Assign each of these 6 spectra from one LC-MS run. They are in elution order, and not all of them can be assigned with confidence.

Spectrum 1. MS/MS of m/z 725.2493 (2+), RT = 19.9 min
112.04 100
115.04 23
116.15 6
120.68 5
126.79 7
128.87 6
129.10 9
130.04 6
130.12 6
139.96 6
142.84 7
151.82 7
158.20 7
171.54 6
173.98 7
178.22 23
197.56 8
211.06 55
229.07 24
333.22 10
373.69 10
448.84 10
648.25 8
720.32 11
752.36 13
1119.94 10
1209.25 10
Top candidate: unidentified

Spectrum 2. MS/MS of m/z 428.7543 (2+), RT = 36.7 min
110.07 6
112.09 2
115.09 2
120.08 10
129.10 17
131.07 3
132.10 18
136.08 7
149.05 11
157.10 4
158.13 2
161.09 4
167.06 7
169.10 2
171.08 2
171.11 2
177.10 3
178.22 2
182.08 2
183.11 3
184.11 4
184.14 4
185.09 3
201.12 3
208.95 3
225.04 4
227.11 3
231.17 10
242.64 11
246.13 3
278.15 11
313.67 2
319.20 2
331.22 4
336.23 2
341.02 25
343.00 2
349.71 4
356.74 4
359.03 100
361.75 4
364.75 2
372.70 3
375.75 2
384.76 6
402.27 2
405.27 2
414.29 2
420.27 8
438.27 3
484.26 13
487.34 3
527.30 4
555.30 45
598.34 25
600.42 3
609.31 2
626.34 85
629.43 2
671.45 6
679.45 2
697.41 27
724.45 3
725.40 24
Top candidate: RQAQAAVL
Confidence: 0.70
Next best: none of these 0.30
Peak labels: 112.09 (imm. R-NH3) | 132.10 (y1) | 231.17 (y2) | 242.64 (b4^2) | 278.15 (b5^2) | 313.67 (b6^2) | 484.26 (b4) | 527.30 (a5) | 555.30 (b5) | 598.34 (a6) | 609.31 (b6-NH3) | 626.34 (b6) | 697.41 (a7) | 725.40 (b7)

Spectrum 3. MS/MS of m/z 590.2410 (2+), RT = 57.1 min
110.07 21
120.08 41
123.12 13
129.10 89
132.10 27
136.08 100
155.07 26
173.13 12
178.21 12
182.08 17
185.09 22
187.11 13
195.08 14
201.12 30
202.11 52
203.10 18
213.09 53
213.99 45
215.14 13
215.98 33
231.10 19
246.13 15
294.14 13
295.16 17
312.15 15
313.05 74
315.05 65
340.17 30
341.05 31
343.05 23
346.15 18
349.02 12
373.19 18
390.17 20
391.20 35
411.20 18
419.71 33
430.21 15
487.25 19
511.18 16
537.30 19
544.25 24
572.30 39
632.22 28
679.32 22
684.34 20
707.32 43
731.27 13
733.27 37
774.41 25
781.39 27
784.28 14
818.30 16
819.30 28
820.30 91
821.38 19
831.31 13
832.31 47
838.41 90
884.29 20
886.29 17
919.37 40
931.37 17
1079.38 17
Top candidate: unidentified

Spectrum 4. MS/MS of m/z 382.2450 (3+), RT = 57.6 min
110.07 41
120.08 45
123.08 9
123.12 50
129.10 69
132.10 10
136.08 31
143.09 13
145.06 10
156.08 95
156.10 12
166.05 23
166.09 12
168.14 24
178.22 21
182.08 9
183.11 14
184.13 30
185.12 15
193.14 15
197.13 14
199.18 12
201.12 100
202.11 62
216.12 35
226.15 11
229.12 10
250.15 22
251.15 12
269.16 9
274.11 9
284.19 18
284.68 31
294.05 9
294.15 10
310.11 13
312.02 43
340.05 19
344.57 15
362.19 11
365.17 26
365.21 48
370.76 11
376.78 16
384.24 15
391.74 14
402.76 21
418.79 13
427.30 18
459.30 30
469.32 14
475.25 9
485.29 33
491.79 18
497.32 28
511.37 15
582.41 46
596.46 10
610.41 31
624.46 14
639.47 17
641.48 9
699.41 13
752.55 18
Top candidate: unidentified

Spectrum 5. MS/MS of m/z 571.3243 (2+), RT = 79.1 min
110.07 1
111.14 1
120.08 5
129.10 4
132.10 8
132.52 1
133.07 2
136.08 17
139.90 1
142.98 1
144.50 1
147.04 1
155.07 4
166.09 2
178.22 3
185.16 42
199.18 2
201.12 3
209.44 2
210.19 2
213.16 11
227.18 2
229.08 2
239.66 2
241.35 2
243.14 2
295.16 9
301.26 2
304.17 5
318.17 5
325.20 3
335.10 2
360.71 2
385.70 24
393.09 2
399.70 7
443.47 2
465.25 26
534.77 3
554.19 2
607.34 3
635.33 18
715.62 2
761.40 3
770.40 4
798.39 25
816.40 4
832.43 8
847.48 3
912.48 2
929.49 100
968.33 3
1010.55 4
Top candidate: VLPARYFYI
Confidence: 0.95
Formula: C58H84N12O12
Protein's organism: Homo sapiens
Order taken from the database: V1-L2, R5-F7
Peak labels: 120.08 (imm. F) | 132.10 (y1) | 136.08 (imm. Y) | 185.16 (a2) | 213.16 (b2) | 295.16 (y2) | 325.20 (PAR internal) | 465.25 (y7^2) | 635.33 (PARYF internal) | 761.40 (y5) | 798.39 (PARYFY internal) | 832.43 (y6) | 847.48 (b7) | 929.49 (y7) | 1010.55 (b8)

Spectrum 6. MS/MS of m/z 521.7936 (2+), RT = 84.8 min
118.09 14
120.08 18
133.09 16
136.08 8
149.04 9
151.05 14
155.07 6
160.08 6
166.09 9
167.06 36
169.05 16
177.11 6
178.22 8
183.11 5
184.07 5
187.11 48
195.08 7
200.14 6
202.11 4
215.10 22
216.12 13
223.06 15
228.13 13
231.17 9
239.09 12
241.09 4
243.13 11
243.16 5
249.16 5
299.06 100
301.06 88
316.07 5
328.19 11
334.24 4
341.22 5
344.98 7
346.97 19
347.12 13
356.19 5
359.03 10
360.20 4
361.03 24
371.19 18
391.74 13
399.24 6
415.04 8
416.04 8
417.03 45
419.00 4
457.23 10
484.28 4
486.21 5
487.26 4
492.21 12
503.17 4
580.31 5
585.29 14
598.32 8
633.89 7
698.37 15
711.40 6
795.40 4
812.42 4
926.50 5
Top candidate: DVIEQLNLV
Confidence: 0.98
Formula: C46H79N11O16
Protein's organism: Homo sapiens
Order taken from the database: D1-V2
Peak labels: 118.09 (y1) | 187.11 (a2) | 215.10 (b2) | 231.17 (y2) | 328.19 (b3) | 457.23 (b4) | 585.29 (b5) | 698.37 (b6) | 812.42 (b7)

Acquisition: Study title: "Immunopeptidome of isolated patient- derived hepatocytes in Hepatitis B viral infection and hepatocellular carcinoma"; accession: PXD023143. The sample was taken from Homo sapiens. Experimental condition: extract: HLA-I bound peptides (immunoprecipitation). Enzyme: none (no digestion step). Precursors were fragmented using HCD; instrument: Orbitrap Fusion Lumos.